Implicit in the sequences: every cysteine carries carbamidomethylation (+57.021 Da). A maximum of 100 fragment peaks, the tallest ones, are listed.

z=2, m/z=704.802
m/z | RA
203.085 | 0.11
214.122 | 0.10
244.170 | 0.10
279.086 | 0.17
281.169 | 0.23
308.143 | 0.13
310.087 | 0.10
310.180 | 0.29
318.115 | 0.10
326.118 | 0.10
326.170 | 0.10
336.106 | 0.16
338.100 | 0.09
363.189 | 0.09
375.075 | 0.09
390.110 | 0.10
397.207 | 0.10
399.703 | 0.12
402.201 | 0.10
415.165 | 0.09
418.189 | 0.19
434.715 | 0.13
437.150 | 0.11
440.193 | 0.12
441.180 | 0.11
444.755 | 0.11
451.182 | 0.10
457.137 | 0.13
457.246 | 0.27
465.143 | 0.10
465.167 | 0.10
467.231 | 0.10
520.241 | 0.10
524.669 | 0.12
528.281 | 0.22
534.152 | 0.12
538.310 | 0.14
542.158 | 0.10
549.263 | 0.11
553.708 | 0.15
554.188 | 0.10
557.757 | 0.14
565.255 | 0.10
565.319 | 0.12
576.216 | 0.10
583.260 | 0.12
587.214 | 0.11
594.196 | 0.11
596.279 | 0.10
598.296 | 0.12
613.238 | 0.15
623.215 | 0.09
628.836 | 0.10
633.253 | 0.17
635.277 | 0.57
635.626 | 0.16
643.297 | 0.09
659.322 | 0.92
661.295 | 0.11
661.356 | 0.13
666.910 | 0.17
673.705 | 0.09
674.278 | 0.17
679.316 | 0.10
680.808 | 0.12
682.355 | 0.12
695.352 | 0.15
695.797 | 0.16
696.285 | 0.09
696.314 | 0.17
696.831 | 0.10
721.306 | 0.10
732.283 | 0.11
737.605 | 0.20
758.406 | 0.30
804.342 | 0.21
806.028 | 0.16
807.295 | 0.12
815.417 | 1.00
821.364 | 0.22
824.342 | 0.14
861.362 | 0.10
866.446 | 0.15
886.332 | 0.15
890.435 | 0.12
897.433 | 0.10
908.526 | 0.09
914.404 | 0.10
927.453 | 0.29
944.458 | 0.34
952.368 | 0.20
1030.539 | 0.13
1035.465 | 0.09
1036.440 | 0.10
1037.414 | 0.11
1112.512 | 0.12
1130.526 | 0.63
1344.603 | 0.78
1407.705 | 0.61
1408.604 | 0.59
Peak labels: y(2) +YK at 310.180, y(3) +F at 457.246, y(4) +A at 528.281, y(5) +M at 659.322, y(6) +V at 758.406, y(7) +G at 815.417, y(8) +E at 944.458, y(10) +GE at 1130.526, b(2) +M(ox)M at 279.086, b(3) +G at 336.106, b(4) +E at 465.143, b(5) +E at 594.196, b(9) at 952.368, y(7)-NH3^2 at 399.703, y(10)-H2O at 1112.512, b(6)-CH4SO at 587.214, b(7)-H2O at 732.283, prec-H2O^2 at 695.797, prec-NH3^2 at 696.285, prec at 1408.604, int MGE at 318.115
Plausible peptides:
1) M(ox)MGEEGVMAFYK, 60%
2) MM(ox)GEEGVMAFYK, 40%
These differ only in where the modification sits.
Neutral mass: 1407.589 Da

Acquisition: Proteins were subjected to digestion with trypsin. Spectra were acquired on timsTOF Pro.